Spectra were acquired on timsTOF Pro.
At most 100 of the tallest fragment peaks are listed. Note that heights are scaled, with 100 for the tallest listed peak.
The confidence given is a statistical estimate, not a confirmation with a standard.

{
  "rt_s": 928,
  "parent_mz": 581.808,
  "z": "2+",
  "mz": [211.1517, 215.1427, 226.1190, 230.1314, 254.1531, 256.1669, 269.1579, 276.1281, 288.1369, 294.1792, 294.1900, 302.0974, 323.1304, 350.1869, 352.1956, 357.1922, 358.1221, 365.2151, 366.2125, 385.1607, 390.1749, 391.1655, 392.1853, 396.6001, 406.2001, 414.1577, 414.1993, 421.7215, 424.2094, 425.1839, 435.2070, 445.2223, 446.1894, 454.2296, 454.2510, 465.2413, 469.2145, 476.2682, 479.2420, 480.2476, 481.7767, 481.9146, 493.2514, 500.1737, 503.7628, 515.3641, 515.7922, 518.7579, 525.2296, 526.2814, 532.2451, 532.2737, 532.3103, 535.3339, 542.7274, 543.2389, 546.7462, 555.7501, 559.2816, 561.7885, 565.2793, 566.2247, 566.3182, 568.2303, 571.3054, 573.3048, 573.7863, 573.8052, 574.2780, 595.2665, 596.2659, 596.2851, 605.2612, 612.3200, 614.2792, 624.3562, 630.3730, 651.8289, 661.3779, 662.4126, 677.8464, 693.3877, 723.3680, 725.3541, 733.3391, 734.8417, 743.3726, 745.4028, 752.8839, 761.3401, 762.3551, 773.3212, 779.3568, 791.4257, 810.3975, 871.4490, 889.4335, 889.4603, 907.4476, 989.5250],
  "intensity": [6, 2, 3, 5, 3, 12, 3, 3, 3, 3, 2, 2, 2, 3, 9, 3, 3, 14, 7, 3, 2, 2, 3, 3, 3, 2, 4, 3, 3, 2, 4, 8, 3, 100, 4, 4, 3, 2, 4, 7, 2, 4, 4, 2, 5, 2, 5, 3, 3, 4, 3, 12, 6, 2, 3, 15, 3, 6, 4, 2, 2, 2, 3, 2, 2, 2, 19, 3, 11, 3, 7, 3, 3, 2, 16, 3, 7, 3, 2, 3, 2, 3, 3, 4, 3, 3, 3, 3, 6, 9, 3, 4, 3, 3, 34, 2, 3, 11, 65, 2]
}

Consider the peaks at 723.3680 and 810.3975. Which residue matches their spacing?
Measured gap 87.0295 versus residue mass 87.0320: a match to serine (S).

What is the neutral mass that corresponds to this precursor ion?
The calculation (m/z − 1.00728) × 2 returns 1161.601 Da.

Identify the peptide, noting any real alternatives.
VGVPSKDDAFK
Reliability: 99%
Other possibilities: none found

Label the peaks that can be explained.
294.1792	y(2)
365.2151	y(3)
480.2476	y(4)
595.2665	y(5)
723.3680	y(6)
810.3975	y(7)
907.4476	y(8)
454.2296	y(8)++
503.7628	y(9)++
532.2737	y(10)++
256.1669	b(3)
889.4335	y(8)-H2O
445.2223	y(8)-H2O++
573.3048	prec-NH3++
302.0974	int DDA
446.1894	int SKDD
543.2389	int PSKDD
614.2792	int PSKDDA
573.8052	prec-NH3++ M+1

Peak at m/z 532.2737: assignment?
mz=532.2737; ion=y(10)++; description=the last 10 residues (GVPSKDDAFK), charge 2+

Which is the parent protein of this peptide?
Alcohol dehydrogenase 1 (P12886, Pisum sativum), residues 296 to 306; it is shared, with other genes numbering 9.